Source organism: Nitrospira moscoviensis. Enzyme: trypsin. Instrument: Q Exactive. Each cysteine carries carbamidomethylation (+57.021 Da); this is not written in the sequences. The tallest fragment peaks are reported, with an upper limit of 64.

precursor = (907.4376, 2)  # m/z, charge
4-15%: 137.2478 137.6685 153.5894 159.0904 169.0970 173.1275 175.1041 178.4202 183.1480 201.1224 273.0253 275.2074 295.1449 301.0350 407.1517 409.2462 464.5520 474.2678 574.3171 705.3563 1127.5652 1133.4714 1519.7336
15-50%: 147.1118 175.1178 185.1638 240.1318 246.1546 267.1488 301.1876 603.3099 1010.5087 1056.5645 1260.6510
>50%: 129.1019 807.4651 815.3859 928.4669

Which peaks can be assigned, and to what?
mz,ion
815.3859,y7
928.4669,y8
267.1488,a2
175.1178,y1
603.3099,y5
246.1546,y2
1056.5645,y9
1260.6510,y11
474.2678,y4
1519.7336,y14
407.1517,int. FSGD
295.1449,b2

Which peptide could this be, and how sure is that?
FFSGDGFKLPDEVEAR
Confidence: 99%
Next best: none in contention

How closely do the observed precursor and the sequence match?
The calculated value is m/z 907.4414, and the resulting error is -4.2 ppm.

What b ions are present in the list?
b2.

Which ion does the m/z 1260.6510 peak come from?
The annotation at m/z 1260.6510 is y11, which stands for the last 11 residues (GFKLPDEVEAR), charge 1+.

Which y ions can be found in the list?
y1, y2, y4, y5, y7, y8, y9, y11 and y14.